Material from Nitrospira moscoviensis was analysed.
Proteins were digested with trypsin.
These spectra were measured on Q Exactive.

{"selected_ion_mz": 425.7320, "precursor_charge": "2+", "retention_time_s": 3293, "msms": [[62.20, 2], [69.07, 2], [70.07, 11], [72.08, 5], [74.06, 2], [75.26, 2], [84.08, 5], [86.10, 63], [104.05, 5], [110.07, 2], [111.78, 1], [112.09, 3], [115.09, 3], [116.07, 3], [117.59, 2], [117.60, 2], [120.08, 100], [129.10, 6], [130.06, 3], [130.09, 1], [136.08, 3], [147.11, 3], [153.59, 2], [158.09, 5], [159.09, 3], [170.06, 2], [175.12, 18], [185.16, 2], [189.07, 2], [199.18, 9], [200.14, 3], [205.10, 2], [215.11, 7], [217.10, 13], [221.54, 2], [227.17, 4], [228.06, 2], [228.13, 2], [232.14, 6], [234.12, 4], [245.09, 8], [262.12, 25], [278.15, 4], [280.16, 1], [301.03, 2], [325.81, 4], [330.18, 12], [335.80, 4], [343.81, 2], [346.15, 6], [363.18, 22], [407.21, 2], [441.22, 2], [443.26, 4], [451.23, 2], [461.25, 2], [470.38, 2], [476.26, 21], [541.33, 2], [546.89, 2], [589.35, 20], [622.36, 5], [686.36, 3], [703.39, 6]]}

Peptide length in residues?
The peptide has 7 residues.

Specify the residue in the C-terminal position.
R = arginine.

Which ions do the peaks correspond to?
86.10 (Imm-L/I), 104.05 (Imm-M), 112.09 (Imm-R-17), 120.08 (Imm-F), 158.09 (y1-17), 175.12 (y1), 189.07 (int(MG)), 199.18 (int(LL-28)), 200.14 (int(NL-28)), 215.11 (y2-17), 227.17 (int(LL)), 228.13 (int(NL)), 232.14 (y2), 234.12 (a2), 245.09 (b2-17), 262.12 (b2), 346.15 (y3-17), 363.18 (y3), 476.26 (y4), 589.35 (y5), 686.36 (y6-17), 703.39 (y6)

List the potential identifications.
FNLLMGR
Confidence: 0.99
Runners-up: none found

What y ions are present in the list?
y1, y2, y3, y4, y5 and y6.

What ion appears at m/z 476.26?
The peak at m/z 476.26 is assigned to y4, which represents the last 4 residues (LMGR), charge 1+.